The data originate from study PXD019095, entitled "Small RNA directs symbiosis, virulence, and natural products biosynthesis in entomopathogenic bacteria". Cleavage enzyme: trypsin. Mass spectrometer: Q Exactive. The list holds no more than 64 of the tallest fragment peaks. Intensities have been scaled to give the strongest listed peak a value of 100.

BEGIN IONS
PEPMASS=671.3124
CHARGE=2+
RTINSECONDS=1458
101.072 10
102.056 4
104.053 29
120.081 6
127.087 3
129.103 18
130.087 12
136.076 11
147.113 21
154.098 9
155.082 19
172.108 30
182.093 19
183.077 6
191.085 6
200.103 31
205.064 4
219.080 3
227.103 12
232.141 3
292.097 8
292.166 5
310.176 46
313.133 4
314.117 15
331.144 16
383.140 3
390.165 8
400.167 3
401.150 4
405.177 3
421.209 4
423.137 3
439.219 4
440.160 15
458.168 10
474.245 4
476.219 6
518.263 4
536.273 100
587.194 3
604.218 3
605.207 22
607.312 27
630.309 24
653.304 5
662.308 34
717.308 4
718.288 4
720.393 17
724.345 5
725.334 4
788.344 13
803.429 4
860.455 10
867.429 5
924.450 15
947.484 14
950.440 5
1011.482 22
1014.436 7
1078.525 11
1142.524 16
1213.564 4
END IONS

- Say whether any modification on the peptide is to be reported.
  Yes. Mods: oxidation on M6.

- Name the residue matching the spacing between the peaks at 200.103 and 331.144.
  Delta = 131.041; match: methionine (M) (residue mass 131.040).

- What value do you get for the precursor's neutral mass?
  1340.610 Da, where the mass equals 2 times (m/z − 1.00728).

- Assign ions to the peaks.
  147.113 -> y1+ +K | 310.176 -> y2+ +Y | 439.219 -> y3+ +E | 536.273 -> y4+ +P | 607.312 -> y5+ +A | 720.393 -> y6+ +L | 867.429 -> y7+ +M[Oxidation] | 924.450 -> y8+ +G | 1011.482 -> y9+ +S | 1142.524 -> y10+ +M | 1213.564 -> y11+ +A | 200.103 -> b2+ +QA | 331.144 -> b3+ +M | 129.103 -> y1-H2O+ | 130.087 -> y1-NH3+ | 292.166 -> y2-H2O+ | 421.209 -> y3-H2O+ | 518.263 -> y4-H2O+ | 803.429 -> y7-CH4SO+ | 860.455 -> y8-CH4SO+ | 947.484 -> y9-CH4SO+ | 1078.525 -> y10-CH4SO+ | 182.093 -> b2-H2O+ | 183.077 -> b2-NH3+ | 313.133 -> b3-H2O+ | 314.117 -> b3-NH3+ | 400.167 -> b4-H2O+ | 401.150 -> b4-NH3+ | 458.168 -> b5-NH3+ | 604.218 -> b6-H2O+ | 605.207 -> b6-NH3+ | 717.308 -> b7-H2O+ | 718.288 -> b7-NH3+ | 788.344 -> b8-H2O+ | 1014.436 -> b10-H2O+ | 101.072 -> a1+ | 172.108 -> a2+ | 662.308 -> prec-H2O++ | 191.085 -> int(MS-CO) | 205.064 -> int(GM[Oxidation]) | 219.080 -> int(MS) | 227.103 -> int(PE) | 292.097 -> int(SGM[Oxidation]) | 390.165 -> int(PEY) | 405.177 -> int(SGM[Oxidation]L) | 423.137 -> int(MSGM[Oxidation]) | 102.056 -> Imm-E | 104.053 -> Imm-M | 136.076 -> Imm-Y

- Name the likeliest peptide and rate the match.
  QAMSGM[Oxidation]LAPEYK
Reliability: confident, 99%
Runners-up: nothing close

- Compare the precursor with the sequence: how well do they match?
  The calculated m/z comes out at 671.3125, for an error of -0.2 ppm.

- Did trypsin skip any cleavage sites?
  No missed cleavages.

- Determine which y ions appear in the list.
  y1, y2, y3, y4, y5, y6, y7, y8, y9, y10 and y11.

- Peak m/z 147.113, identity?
  The m/z 147.113 peak is y1+, meaning the last residue (K), charge 1+.